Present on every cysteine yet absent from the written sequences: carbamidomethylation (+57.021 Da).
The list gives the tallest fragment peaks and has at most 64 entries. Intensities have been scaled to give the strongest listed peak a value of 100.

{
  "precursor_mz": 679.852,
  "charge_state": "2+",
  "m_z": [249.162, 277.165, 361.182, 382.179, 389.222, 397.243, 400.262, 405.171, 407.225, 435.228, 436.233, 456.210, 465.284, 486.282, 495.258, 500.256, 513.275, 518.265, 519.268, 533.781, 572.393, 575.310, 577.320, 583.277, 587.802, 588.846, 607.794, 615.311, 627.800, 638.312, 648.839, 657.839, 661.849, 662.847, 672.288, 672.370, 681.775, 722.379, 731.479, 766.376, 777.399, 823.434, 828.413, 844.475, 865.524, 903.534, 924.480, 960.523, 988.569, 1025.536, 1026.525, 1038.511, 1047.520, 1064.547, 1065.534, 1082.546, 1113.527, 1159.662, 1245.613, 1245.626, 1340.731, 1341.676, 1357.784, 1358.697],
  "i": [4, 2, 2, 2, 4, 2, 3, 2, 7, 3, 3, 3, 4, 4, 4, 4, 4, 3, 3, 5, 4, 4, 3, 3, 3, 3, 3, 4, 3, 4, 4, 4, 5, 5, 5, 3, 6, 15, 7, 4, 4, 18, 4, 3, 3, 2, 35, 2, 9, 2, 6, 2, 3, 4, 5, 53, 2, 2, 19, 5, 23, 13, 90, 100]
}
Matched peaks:
mz,ion
361.182,y3 +DAR
575.310,y4 +K(hib)
722.379,y5 +F
823.434,y6 +T
924.480,y7 +T
1025.536,y8 +T
513.275,y8²⁺
1082.546,y9 +G
1245.613,y10 +Y
435.228,b4
1113.527,b9
1064.547,y9-H2O
1065.534,y9-NH3
518.265,b5-H2O
766.376,b7-H2O
249.162,a2
1358.697,precursor
Best candidate: LYGTTTFK(hib)DAR
Reliability: very likely
Modified residues: hydroxyisobutyrylation on K8
From protein: Exocyst complex component 6B (Exoc6b, A6H5Z3)
Precursor neutral mass: 1357.689 Da

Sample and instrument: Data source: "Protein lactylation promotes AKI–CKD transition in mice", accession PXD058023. In terms of species, the sample is from Mus musculus. Sample conditions: material: kidney. Protease for the digest: trypsin. Spectrometer: timsTOF Pro. Where isotope peaks gave a fragment's charge, it was converted to its singly charged m/z.